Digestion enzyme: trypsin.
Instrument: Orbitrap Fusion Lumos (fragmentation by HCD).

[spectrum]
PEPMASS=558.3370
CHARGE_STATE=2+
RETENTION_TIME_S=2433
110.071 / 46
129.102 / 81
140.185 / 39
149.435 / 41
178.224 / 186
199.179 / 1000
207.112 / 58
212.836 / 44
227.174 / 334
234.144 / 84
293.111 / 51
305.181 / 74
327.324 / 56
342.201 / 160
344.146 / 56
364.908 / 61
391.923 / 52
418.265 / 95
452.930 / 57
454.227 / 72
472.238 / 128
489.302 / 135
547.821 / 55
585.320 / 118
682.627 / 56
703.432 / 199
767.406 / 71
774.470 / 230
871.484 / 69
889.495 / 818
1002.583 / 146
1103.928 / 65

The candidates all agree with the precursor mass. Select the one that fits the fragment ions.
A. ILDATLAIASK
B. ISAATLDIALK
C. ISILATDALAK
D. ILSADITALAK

Answer: A, ILDATLAIASK. The number of matched b and y ions is 10 for A, 1 for B, 1 for C and 3 for D.

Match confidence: 99%
Peak identities: 129.102 -> y1-H2O, 199.179 -> a2, 227.174 -> b2, 234.144 -> y2, 305.181 -> y3, 342.201 -> b3, 418.265 -> y4, 489.302 -> y5, 703.432 -> y7, 774.470 -> y8, 871.484 -> y9-H2O, 889.495 -> y9, 1002.583 -> y10